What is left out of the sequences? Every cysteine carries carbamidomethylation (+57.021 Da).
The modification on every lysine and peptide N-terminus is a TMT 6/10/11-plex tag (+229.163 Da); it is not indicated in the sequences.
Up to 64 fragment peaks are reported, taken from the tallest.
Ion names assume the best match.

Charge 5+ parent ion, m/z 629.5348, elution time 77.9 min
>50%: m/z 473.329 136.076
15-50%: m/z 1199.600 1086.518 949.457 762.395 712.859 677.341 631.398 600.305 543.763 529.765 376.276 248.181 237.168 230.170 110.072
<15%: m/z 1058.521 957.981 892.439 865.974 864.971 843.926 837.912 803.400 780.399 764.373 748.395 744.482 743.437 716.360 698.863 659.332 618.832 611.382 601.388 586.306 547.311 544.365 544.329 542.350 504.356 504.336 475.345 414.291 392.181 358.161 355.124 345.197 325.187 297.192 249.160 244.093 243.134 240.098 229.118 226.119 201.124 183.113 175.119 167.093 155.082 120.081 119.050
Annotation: 376.28 y1 +K, 473.33 y2 +P, 237.17 y2^2, 544.37 y3 +A, 631.40 y4 +S, 744.48 y5 +L, 345.20 b1 +D, 764.37 b4 +QYQ, 892.44 b5 +Q, 949.46 b6 +G, 1086.52 b7 +H, 543.76 b7^2, 1199.60 b8 +L, 600.31 b8^2, 677.34 b10^2 +PG, 712.86 b11^2 +A, 762.40 b12^2 +V, 843.93 b13^2 +Y, 957.98 b15^2 +LD, 1058.52 a7, 155.08 int(PG), 183.11 int(LS-H2O), 201.12 int(LS), 226.12 int(PGA), 229.12 int(LD), 243.13 int(LE), 244.09 int(QD), 325.19 int(PGAV), 358.16 int(DLE), 392.18 int(YLD), 110.07 Imm-H, 136.08 Imm-Y, 230.17 intact tag
Top candidate: DQYQQGHLPGAVYLDLEQDLSAPK [secure]
PTMs: only the fixed ones
Molecular formula: C135[13C]8H221N33[15N]2O44
Calculated mass: 3142.6341 Da
Mass error: +1.1 ppm
Explained intensity: 73%
Backbone bonds with an ion: 16 of 23
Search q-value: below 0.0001
Measured neutral mass: 3142.638 Da

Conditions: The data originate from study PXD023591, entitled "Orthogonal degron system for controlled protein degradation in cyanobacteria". Sampled organism(s): Synechococcus elongatus PCC 7942 = FACHB-805. The study installs and optimizes an orthogonal degron system for inducible, controlled protein degradation in the cyanobacterium Synechococcus elongatus PCC 7942. Proteome-wide effects were assessed by TMT-labelled quantitative proteomics comparing uninduced cultures with cultures induced for 2 h and 4 h, three replicates each, all multiplexed in one run. Sample conditions: strain: PCC 7942; method: TMT labelling, nanoLC-MS/MS Q Exactive HF-X, HCD DDA; mixed conditions: uninduced, 2 h induced, 4 h induced degron system (3 replicates each). Enzymatic digestion was performed using trypsin.